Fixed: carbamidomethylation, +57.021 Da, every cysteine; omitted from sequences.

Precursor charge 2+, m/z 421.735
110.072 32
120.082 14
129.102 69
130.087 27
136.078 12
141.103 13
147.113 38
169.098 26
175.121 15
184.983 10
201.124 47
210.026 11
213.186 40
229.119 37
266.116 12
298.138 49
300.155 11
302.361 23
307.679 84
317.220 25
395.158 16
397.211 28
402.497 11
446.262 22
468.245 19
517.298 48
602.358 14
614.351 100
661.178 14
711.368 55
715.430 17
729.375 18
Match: IS(+27.99)PAEVAK - 0.80; alternatively (+27.99)-ISPAEVAK - 0.10
Localization is not certain.
Taxon: Saccharomyces cerevisiae | Precursor neutral mass: 841.455 Da
Explained peaks (top candidate):
147.113 y1
317.220 y3
446.262 y4
517.298 y5
614.351 y6
307.679 y6++
729.375 y7
229.119 b2
397.211 b4
129.102 y1-H2O
130.087 y1-NH3
711.368 y7-H2O
201.124 a2
141.103 internal-PA-CO
169.098 internal-PA
298.138 internal-PAE
300.155 internal-AEV
468.245 internal-PAEVA

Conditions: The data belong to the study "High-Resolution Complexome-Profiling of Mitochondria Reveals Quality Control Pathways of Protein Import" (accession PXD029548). The sample originates from Saccharomyces cerevisiae. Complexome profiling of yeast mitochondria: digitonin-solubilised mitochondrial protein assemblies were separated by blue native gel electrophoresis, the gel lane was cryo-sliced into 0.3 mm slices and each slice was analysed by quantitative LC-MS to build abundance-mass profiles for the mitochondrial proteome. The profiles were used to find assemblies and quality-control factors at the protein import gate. The sample: material: isolated mitochondria; extract: digitonin-solubilised protein complexes, blue native gel slice; fraction: gel slice 113. The digesting enzyme was trypsin. Measurements were performed with Orbitrap Exploris 480 as the instrument.